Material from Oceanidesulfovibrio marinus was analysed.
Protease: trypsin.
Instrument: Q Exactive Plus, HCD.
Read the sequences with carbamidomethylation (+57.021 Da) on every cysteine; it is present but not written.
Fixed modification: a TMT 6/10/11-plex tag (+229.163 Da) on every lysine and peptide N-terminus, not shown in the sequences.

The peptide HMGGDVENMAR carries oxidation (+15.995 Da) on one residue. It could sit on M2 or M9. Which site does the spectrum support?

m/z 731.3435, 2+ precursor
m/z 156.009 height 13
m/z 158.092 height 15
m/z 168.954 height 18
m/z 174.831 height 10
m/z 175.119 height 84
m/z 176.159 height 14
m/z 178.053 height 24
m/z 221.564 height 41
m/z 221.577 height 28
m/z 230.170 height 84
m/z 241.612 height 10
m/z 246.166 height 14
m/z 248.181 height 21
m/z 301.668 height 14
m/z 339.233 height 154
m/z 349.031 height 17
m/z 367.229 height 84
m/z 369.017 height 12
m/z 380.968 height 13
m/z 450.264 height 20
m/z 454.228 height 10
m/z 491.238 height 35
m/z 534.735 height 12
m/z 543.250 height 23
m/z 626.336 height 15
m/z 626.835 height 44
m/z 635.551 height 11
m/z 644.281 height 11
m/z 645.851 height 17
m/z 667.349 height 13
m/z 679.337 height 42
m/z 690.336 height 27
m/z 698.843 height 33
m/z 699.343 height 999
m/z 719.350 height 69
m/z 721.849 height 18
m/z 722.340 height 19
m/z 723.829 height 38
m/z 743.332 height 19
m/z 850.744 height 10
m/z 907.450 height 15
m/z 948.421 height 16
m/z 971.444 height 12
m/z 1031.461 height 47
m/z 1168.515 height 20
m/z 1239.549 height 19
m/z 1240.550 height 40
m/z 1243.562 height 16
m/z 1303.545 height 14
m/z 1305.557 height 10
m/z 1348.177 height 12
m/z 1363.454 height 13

The site is M2, that is, HM(+15.99)GGDVENMAR. What is seen for y4 at 491.238, b8^2 at 543.250 and y6 at 719.350 fits M2 and does not fit M9.

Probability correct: 99%
Peak annotations:
- 158.092: y1-17
- 175.119: y1
- 230.170: intact tag
- 339.233: a1
- 367.229: b1
- 450.264: b2-64
- 491.238: y4
- 534.735: b8-17^2
- 543.250: b8^2
- 644.281: b10^2
- 679.337: b5-64
- 699.343: prec-64^2
- 719.350: y6
- 722.340: prec-18^2
- 743.332: b5
- 907.450: b7-64
- 948.421: y9
- 971.444: b7
- 1031.461: y10-64